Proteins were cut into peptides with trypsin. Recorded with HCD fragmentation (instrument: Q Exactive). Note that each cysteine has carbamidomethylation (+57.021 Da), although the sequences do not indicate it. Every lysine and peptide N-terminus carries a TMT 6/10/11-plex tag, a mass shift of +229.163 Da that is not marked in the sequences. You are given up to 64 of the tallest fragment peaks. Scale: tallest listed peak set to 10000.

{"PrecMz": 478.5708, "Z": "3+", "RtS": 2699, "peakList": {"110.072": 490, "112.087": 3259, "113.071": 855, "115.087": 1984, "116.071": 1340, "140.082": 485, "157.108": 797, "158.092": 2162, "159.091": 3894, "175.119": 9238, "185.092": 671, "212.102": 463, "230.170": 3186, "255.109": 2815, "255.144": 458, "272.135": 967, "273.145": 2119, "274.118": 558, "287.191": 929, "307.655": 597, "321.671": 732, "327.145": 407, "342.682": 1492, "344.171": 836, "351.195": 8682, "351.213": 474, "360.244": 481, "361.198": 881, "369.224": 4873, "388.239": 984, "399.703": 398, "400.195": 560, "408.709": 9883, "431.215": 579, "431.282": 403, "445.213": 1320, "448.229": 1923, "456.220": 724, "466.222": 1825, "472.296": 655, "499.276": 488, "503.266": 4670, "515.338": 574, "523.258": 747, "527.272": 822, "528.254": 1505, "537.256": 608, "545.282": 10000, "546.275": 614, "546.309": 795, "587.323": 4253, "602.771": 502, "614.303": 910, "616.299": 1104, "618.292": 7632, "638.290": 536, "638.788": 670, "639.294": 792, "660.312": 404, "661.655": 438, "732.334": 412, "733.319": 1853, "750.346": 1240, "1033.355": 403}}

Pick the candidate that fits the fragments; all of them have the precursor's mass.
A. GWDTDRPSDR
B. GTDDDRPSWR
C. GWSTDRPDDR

Option B, GTDDDRPSWR.

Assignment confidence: very high, 99%
Identified fragments: 175.119 y1, 361.198 y2, 448.229 y3, 545.282 y4, 273.145 y4++, 351.195 y5++, 408.709 y6++, 466.222 y7++, 287.191 b1, 388.239 b2, 503.266 b3, 618.292 b4, 733.319 b5, 445.213 b6++, 537.256 b8++, 157.108 y1-H2O, 158.092 y1-NH3, 344.171 y2-NH3, 527.272 y4-H2O, 528.254 y4-NH3, 342.682 y5-NH3++, 399.703 y6-H2O++, 400.195 y6-NH3++, 360.244 a2, 185.092 int(PS), 272.135 int(DR), 274.118 int(SW), 456.220 int(DRPS), 112.087 Imm-R-NH3, 159.091 Imm-W, 230.170 intact tag